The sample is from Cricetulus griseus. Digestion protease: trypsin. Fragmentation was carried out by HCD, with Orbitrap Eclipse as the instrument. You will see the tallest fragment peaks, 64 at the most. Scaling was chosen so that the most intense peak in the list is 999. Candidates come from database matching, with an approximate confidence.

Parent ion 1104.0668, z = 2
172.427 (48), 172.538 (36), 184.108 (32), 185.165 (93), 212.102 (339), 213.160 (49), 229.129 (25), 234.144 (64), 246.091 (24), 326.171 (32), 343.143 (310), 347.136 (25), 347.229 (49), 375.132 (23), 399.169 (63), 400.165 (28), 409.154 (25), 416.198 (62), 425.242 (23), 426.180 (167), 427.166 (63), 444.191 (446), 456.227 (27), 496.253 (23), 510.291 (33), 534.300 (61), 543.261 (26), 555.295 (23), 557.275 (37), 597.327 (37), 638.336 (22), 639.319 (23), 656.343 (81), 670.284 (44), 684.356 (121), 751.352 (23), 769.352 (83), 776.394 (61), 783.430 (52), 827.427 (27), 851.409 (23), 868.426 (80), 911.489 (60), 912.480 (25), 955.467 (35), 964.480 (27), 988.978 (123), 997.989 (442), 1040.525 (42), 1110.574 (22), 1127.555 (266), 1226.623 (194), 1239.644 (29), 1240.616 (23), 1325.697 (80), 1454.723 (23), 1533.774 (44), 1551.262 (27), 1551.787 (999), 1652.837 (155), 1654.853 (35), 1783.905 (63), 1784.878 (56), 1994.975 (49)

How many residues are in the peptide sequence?
A total of 20 residues.

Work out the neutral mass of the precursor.
By the relation M = (m/z − 1.00728) × 2, M is 2206.119 Da.

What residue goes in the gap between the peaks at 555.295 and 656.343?
Delta = 101.048; match: threonine (T) (residue mass 101.048).

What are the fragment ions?
y2 +SK at 234.144, y3 +L at 347.229, y4 +Y at 510.291, y5 +S at 597.327, y6 +S at 684.356, y7 +V at 783.430, y8 +Q at 911.489, y9 +E at 1040.525, y10 +S at 1127.555, y11 +V at 1226.623, y12 +V at 1325.697, y13 +E at 1454.723, y14 +P at 1551.787, y14++ at 776.394, y15 +T at 1652.837, y18 +PNM at 1994.975, y18++ at 997.989, b2 +LV at 213.160, b5 +PNM at 555.295, b6 +T at 656.343, y14-H2O at 1533.774, y18-H2O++ at 988.978, b6-H2O at 638.336, b6-NH3 at 639.319, b9-NH3 at 964.480, a2 at 185.165, internal PN-CO at 184.108, internal PN at 212.102, internal NM at 246.091, internal PEV at 326.171, internal PNM at 343.143, internal NMT at 347.136, internal PEVV at 425.242, internal PNMT at 444.191, internal PNMTPE at 670.284

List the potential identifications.
- LVPNMTPEVVSEQVSSYLSK, near certain, 99%

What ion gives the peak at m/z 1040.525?
m/z 1040.525 represents y9, namely the last 9 residues (EQVSSYLSK), charge 1+.

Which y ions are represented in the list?
y2, y3, y4, y5, y6, y7, y8, y9, y10, y11, y12, y13, y14, y15 and y18.